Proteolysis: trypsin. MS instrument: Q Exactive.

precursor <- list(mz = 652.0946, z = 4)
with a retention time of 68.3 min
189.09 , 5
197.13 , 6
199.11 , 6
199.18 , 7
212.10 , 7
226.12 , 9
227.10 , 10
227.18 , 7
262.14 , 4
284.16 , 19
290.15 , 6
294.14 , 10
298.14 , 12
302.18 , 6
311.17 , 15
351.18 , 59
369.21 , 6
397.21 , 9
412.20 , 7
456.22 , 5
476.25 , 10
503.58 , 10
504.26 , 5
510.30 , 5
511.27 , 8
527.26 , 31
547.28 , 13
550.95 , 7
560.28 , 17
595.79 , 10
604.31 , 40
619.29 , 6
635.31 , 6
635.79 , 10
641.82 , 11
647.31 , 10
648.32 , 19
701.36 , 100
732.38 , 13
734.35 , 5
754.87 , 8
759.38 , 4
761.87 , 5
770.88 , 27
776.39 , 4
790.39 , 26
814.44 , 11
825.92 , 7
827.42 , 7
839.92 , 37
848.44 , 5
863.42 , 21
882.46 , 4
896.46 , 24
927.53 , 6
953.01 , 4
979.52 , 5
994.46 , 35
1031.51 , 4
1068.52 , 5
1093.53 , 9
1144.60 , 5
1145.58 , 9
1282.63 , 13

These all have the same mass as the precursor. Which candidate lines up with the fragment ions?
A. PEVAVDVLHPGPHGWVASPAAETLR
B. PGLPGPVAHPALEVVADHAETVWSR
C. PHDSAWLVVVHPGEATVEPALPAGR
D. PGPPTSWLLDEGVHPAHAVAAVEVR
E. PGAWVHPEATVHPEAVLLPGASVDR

PGAWVHPEATVHPEAVLLPGASVDR, listed as E. b and y ions matched: 2 for A, 2 for B, 0 for C, 1 for D and 24 for E.

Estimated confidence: confident, 99%
Marked peaks: 701.36 [y7+], 351.18 [y7++], 604.31 [y6+], 839.92 [b16++], 527.26 [b15+++], 790.39 [b15++], 896.46 [b17++], 648.32 [b6+], 560.28 [b16+++], 1282.63 [b12+], 547.28 [y5+], 298.14 [int(PEA)], 814.44 [y8+], 641.82 [b12++], 227.10 [int(PE)], 476.25 [y4+], 503.58 [b14+++], 294.14 [y6-NH3++], 397.21 [int(PEAV)], 226.12 [b3+], 1145.58 [b11+], 511.27 [b5+], 754.87 [b14++], 227.18 [int(LL)], 412.20 [b4+], 199.18 [int(LL-CO)], 927.53 [y9+], 635.31 [int(PEATVH)], 290.15 [y2+], 199.11 [int(PE-CO)], 510.30 [int(PEAVL)], 979.52 [y19++], 953.01 [b18++]